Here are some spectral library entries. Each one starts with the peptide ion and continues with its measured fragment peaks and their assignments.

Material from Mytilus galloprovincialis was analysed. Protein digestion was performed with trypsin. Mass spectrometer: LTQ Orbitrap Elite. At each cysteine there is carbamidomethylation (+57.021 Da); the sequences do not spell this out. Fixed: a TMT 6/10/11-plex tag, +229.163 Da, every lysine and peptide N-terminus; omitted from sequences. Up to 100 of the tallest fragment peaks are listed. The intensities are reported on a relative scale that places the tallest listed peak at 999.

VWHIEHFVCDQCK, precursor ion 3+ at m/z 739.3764
moz = 107.1937; rel = 43
moz = 110.0711; rel = 636; assignment = Imm-H
moz = 115.8457; rel = 40
moz = 120.0807; rel = 135; assignment = Imm-F
moz = 124.4362; rel = 37
moz = 133.9991; rel = 39
moz = 136.0759; rel = 116
moz = 139.7521; rel = 38
moz = 159.0918; rel = 144; assignment = Imm-W
moz = 161.1109; rel = 48
moz = 170.0444; rel = 43
moz = 175.1191; rel = 120
moz = 175.1565; rel = 66
moz = 184.9889; rel = 40
moz = 188.1596; rel = 75
moz = 190.0313; rel = 39
moz = 201.1925; rel = 50
moz = 221.1037; rel = 53
moz = 223.1559; rel = 73
moz = 225.0988; rel = 44
moz = 230.1697; rel = 669; assignment = tag ion
moz = 235.1088; rel = 44
moz = 236.1711; rel = 44
moz = 239.2723; rel = 44
moz = 241.7571; rel = 56
moz = 248.1806; rel = 277
moz = 253.2415; rel = 818
moz = 255.2606; rel = 870
moz = 257.1392; rel = 62
moz = 257.2545; rel = 980
moz = 259.2617; rel = 81
moz = 259.2741; rel = 999
moz = 260.9544; rel = 48
moz = 267.1092; rel = 73
moz = 270.4522; rel = 53
moz = 276.9741; rel = 42
moz = 296.1472; rel = 47
moz = 298.7688; rel = 53
moz = 301.2443; rel = 44; assignment = a1
moz = 303.7231; rel = 50
moz = 306.8860; rel = 49
moz = 310.7822; rel = 41
moz = 314.5315; rel = 40
moz = 317.7297; rel = 42
moz = 323.8680; rel = 45
moz = 329.2390; rel = 124; assignment = b1
moz = 347.7794; rel = 45
moz = 376.2750; rel = 124; assignment = y1
moz = 410.1047; rel = 69
moz = 438.2654; rel = 67
moz = 492.2072; rel = 49
moz = 506.2417; rel = 51
moz = 510.9282; rel = 49
moz = 515.3190; rel = 71; assignment = b2
moz = 536.3066; rel = 101; assignment = y2
moz = 546.3809; rel = 135
moz = 578.8019; rel = 55
moz = 594.9133; rel = 69
moz = 598.0151; rel = 53
moz = 612.9059; rel = 53
moz = 643.2181; rel = 53
moz = 647.3350; rel = 63; assignment = y3-NH3
moz = 652.3757; rel = 392; assignment = b3
moz = 659.4685; rel = 64
moz = 664.3702; rel = 88; assignment = y3
moz = 682.3896; rel = 54
moz = 705.8506; rel = 56
moz = 726.7892; rel = 59
moz = 765.4596; rel = 119; assignment = b4
moz = 779.3887; rel = 241; assignment = y4
moz = 794.2014; rel = 62
moz = 799.3019; rel = 61
moz = 820.0699; rel = 62
moz = 832.7063; rel = 60
moz = 894.5033; rel = 384; assignment = b5
moz = 901.0793; rel = 70
moz = 901.7959; rel = 57
moz = 923.8035; rel = 58
moz = 925.2743; rel = 75
moz = 939.4204; rel = 206; assignment = y5
moz = 1038.4878; rel = 127; assignment = y6
moz = 1119.7976; rel = 66
moz = 1136.5972; rel = 72
moz = 1148.8440; rel = 78
moz = 1166.2316; rel = 71
moz = 1322.7283; rel = 84
moz = 1419.7151; rel = 175; assignment = b9-H2O
moz = 1500.3513; rel = 83
moz = 1556.0757; rel = 80
moz = 1562.4902; rel = 98
moz = 1608.4390; rel = 122
moz = 1611.0052; rel = 81
moz = 1661.7170; rel = 95
moz = 1809.6986; rel = 90
moz = 1816.1765; rel = 96
moz = 1946.4280; rel = 89
moz = 1977.4928; rel = 90
moz = 1980.7902; rel = 86
Chance of being right: 99%

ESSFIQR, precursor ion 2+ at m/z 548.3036
moz = 101.0710; rel = 36; assignment = Imm-Q
moz = 102.0553; rel = 16; assignment = Imm-E
moz = 110.0713; rel = 56
moz = 112.0870; rel = 13; assignment = Imm-R-NH3
moz = 115.0867; rel = 14
moz = 116.0706; rel = 39
moz = 120.0808; rel = 93; assignment = Imm-F
moz = 132.1418; rel = 23
moz = 136.0761; rel = 13
moz = 154.0616; rel = 13
moz = 158.0927; rel = 39; assignment = y1-NH3
moz = 173.1499; rel = 10
moz = 175.1189; rel = 218; assignment = y1
moz = 176.1602; rel = 23
moz = 181.0974; rel = 11
moz = 188.1599; rel = 44
moz = 225.1348; rel = 10
moz = 227.1035; rel = 15
moz = 229.1671; rel = 11
moz = 230.1701; rel = 333; assignment = tag ion
moz = 233.1651; rel = 15
moz = 235.5363; rel = 10
moz = 242.1501; rel = 19
moz = 248.1814; rel = 15
moz = 251.2474; rel = 574
moz = 252.0977; rel = 11
moz = 253.2533; rel = 46
moz = 255.2493; rel = 17
moz = 257.2552; rel = 708
moz = 259.2622; rel = 94
moz = 261.2688; rel = 999
moz = 268.1412; rel = 29
moz = 269.1249; rel = 27
moz = 273.1758; rel = 11
moz = 286.1510; rel = 47; assignment = y2-NH3
moz = 303.1787; rel = 11; assignment = y2
moz = 304.1296; rel = 15
moz = 317.1757; rel = 53; assignment = y5-NH3++
moz = 317.2589; rel = 14
moz = 329.2399; rel = 24
moz = 330.2717; rel = 11
moz = 331.2183; rel = 44; assignment = a1
moz = 345.3936; rel = 11
moz = 349.3059; rel = 32
moz = 352.1649; rel = 10
moz = 355.9283; rel = 11
moz = 359.2132; rel = 25; assignment = b1
moz = 359.4922; rel = 11
moz = 360.5349; rel = 10
moz = 376.2755; rel = 99
moz = 381.6310; rel = 13
moz = 393.2324; rel = 13
moz = 412.5746; rel = 11
moz = 416.2608; rel = 17; assignment = y3
moz = 418.2520; rel = 10; assignment = a2
moz = 427.1183; rel = 12
moz = 429.0903; rel = 22
moz = 433.2984; rel = 69
moz = 446.2453; rel = 31; assignment = b2
moz = 458.2827; rel = 14
moz = 459.2408; rel = 50
moz = 495.2245; rel = 13
moz = 505.2825; rel = 16; assignment = a3
moz = 505.3189; rel = 14
moz = 515.2678; rel = 35; assignment = b3-H2O
moz = 516.8586; rel = 13
moz = 533.2765; rel = 195; assignment = b3
moz = 560.2122; rel = 16
moz = 563.3314; rel = 25; assignment = y4
moz = 593.3303; rel = 33
moz = 602.3750; rel = 22
moz = 626.7697; rel = 12
moz = 638.3743; rel = 21
moz = 652.3494; rel = 157; assignment = a4
moz = 662.3383; rel = 32; assignment = b4-H2O
moz = 680.3461; rel = 290; assignment = b4
moz = 681.2706; rel = 14
moz = 694.3765; rel = 27
moz = 721.3370; rel = 22
moz = 732.4444; rel = 22
moz = 737.3948; rel = 79; assignment = y6
moz = 739.3478; rel = 17
moz = 765.4326; rel = 40; assignment = a5
moz = 789.1141; rel = 14
moz = 789.2100; rel = 15
moz = 793.4290; rel = 77; assignment = b5
moz = 856.6921; rel = 15
moz = 866.4368; rel = 63
moz = 904.8402; rel = 14
moz = 905.4344; rel = 15
moz = 909.4443; rel = 19
moz = 920.4603; rel = 30
moz = 921.4462; rel = 97
moz = 923.4656; rel = 21
moz = 937.4698; rel = 92
moz = 938.4745; rel = 624
moz = 940.4802; rel = 134
moz = 949.2742; rel = 19
moz = 1029.6049; rel = 16
moz = 1061.5752; rel = 20
Chance of being right: 99%